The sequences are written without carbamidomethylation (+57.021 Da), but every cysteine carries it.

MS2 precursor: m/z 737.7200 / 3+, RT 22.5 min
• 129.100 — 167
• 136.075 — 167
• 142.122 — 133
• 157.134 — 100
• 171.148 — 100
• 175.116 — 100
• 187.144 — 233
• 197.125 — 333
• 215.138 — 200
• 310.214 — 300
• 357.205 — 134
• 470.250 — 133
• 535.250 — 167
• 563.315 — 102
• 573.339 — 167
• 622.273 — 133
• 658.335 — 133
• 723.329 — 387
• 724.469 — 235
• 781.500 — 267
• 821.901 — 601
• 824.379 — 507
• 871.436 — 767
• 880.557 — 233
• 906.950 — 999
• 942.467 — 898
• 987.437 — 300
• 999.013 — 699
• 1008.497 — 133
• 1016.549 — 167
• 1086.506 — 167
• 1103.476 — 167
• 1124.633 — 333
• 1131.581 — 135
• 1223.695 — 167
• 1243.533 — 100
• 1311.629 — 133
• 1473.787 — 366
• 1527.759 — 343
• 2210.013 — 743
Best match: LTLAAVDPEAVDDKAEPSTLR (high, 99%)
PTMs: none
Formula: C95H159N25O35
Precursor error: -2.2 ppm
Bond coverage: 10 of 20
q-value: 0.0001
Residues the ladder does not order: L1-T2, P8-V11, D13-E16, P17-L20
Assignments:
m/z 175.116: y1 +R
m/z 573.339: y5
m/z 1016.549: y9
m/z 1131.581: y10 +D
m/z 1527.759: y14
m/z 821.901: y15^2 +D
m/z 871.436: y16^2 +V
m/z 906.950: y17^2 +A
m/z 942.467: y18^2 +A
m/z 999.013: y19^2 +L
m/z 215.138: b2 +LT
m/z 197.125: b2-H2O
m/z 310.214: b3-H2O
m/z 187.144: a2

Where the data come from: Experimental condition: organism: Schwanniomyces etchellsii; strain: CECT 11406; material: yeast cells. Cleaved with trypsin. MS/MS acquired on TripleTOF 6600+.